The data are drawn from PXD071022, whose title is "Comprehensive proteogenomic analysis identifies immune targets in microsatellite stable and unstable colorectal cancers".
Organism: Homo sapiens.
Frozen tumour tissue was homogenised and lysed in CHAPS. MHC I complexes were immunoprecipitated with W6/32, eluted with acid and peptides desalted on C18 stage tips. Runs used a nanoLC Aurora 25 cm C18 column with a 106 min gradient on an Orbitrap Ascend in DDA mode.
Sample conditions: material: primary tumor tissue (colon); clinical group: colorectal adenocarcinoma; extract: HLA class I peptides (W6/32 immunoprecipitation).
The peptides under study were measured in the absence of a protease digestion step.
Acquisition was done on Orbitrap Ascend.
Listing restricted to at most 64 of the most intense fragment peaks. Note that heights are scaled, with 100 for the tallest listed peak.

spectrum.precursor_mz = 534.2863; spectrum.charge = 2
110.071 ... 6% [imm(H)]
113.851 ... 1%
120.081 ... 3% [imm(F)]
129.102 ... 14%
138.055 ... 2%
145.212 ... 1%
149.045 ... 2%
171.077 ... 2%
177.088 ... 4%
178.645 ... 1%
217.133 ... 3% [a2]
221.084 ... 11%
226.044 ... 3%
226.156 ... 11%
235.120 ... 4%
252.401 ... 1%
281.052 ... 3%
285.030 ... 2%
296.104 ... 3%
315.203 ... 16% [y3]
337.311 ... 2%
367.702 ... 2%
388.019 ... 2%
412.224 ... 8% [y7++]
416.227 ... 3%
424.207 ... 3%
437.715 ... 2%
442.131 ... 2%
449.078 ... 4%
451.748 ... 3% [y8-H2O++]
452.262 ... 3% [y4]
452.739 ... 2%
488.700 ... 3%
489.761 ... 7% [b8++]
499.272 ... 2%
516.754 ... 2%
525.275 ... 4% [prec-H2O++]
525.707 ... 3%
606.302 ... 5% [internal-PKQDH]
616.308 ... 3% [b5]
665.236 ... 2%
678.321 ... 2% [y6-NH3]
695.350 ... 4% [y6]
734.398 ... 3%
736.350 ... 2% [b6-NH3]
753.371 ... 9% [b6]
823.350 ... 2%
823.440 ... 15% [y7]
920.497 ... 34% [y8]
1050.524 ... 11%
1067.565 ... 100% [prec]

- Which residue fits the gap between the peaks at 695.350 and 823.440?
  A difference of 128.090 is observed; it matches lysine (K), residue mass 128.095.

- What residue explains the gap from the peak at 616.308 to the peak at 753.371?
  The gap equals 137.063 and corresponds to histidine (H), which has a residue mass of 137.059.

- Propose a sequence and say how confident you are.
  * FPKQDHPKA [very high]

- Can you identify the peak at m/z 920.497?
  m/z 920.497 corresponds to y8, i.e. the last 8 residues (PKQDHPKA), charge 1+.

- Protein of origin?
  Lysosomal-trafficking regulator (LYST, Q99698), residues 195 to 203.